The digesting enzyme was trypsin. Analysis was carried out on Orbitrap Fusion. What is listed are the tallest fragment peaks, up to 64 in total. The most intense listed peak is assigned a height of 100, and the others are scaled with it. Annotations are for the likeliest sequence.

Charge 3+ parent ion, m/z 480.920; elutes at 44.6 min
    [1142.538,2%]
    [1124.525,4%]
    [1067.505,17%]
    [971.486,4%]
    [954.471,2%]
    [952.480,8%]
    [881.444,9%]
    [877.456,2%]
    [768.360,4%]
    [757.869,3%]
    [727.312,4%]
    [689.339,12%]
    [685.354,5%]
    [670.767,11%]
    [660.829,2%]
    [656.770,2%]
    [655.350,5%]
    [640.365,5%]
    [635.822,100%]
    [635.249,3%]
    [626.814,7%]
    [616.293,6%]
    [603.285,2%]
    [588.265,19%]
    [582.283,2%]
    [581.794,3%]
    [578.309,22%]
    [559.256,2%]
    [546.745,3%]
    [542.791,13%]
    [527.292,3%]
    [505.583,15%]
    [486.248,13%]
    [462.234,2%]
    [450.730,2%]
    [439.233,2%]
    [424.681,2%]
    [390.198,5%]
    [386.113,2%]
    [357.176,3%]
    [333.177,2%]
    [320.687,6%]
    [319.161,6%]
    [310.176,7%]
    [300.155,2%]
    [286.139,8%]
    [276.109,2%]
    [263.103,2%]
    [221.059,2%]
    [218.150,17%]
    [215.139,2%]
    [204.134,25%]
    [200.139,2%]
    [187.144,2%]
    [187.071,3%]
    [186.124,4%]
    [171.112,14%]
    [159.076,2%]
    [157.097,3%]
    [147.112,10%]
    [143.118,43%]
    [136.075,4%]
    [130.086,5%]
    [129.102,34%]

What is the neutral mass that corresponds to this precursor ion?
1439.738 Da, obtained as 3 × (m/z − 1.00728).

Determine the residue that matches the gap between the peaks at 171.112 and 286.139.
The gap amounts to 115.027; the matching residue is aspartate (D) at residue mass 115.027.

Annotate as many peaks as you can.
147.112 y1 +K, 204.134 y2 +G, 319.161 y3 +D, 390.198 y4 +A, 616.293 y6 +PE, 450.730 y8^2 +RQ, 971.486 y9 +A, 486.248 y9^2, 542.791 y10^2 +I, 578.309 y11^2 +A, 635.822 y12^2 +D, 685.354 y13^2 +V, 171.112 b2 +AV, 286.139 b3 +D, 357.176 b4 +A, 129.102 y1-18, 130.086 y1-17, 186.124 y2-18, 954.471 y9-17, 626.814 y12-18^2, 143.118 a2, 159.076 internal DA-28, 187.071 internal DA, 300.155 internal DAI

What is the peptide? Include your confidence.
AVDAIARQPEADGK
Match probability: 0.99

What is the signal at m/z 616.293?
m/z 616.293 is due to y6, that is, the last 6 residues (PEADGK), charge 1+.

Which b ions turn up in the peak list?
b2, b3 and b4.

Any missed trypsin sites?
Yes, 1: after R7.

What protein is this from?
ATP synthase subunit c (atpE, A0A3E2VHK7, Enterocloster citroniae), residues 30 to 43 (other genes whose proteins hold it: 1).